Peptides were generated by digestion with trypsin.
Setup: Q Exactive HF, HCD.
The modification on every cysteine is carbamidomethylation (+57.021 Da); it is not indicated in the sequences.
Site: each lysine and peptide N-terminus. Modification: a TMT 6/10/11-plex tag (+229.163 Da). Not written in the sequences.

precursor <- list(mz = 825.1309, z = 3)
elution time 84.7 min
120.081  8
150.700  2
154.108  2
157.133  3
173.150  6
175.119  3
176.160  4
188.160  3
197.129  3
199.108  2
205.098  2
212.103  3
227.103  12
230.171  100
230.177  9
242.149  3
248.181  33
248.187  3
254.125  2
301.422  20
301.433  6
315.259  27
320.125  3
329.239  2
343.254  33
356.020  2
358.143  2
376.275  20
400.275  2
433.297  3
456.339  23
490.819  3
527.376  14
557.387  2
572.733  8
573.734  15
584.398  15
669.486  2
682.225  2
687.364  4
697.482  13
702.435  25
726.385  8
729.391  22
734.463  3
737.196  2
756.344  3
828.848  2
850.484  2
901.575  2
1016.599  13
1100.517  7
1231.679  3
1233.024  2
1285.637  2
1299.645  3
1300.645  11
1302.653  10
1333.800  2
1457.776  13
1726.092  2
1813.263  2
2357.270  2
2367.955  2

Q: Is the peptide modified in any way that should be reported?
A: No, none to report.

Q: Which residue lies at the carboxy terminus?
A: Lysine, symbol K.

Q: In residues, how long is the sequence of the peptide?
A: Length: 18 residues.

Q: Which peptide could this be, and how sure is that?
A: ILAGLGFDPEMQNRPTQK - 99%

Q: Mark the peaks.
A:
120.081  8 [imm(F)]
150.700  2 [?]
154.108  2 [?]
157.133  3 [?]
173.150  6 [?]
175.119  3 [?]
176.160  4 [?]
188.160  3 [?]
197.129  3 [?]
199.108  2 [internal PT]
205.098  2 [internal GF]
212.103  3 [?]
227.103  12 [internal PE]
230.171  100 [tag ion]
230.177  9 [?]
242.149  3 [internal LAG]
248.181  33 [?]
248.187  3 [?]
254.125  2 [?]
301.422  20 [?]
301.433  6 [?]
315.259  27 [a1]
320.125  3 [internal GFD]
329.239  2 [?]
343.254  33 [b1]
356.020  2 [?]
358.143  2 [internal PEM]
376.275  20 [y1]
400.275  2 [?]
433.297  3 [?]
456.339  23 [b2]
490.819  3 [?]
527.376  14 [b3]
557.387  2 [?]
572.733  8 [?]
573.734  15 [?]
584.398  15 [b4]
669.486  2 [a5]
682.225  2 [?]
687.364  4 [?]
697.482  13 [b5]
702.435  25 [y4]
726.385  8 [?]
729.391  22 [y10(2+)]
734.463  3 [?]
737.196  2 [?]
756.344  3 [internal PEMQNR]
828.848  2 [?]
850.484  2 [?]
901.575  2 [b7]
1016.599  13 [b8]
1100.517  7 [?]
1231.679  3 [y8]
1233.024  2 [?]
1285.637  2 [?]
1299.645  3 [?]
1300.645  11 [?]
1302.653  10 [?]
1333.800  2 [?]
1457.776  13 [y10]
1726.092  2 [?]
1813.263  2 [?]
2357.270  2 [?]
2367.955  2 [?]

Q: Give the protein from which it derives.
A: ATP-binding cassette sub-family F member 1 (Abcf1, Q6P542), residues 426 to 443.

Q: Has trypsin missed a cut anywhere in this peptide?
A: There are none.

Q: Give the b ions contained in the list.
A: b1, b2, b3, b4, b5, b7 and b8.

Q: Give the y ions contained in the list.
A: y1, y4, y8 and y10.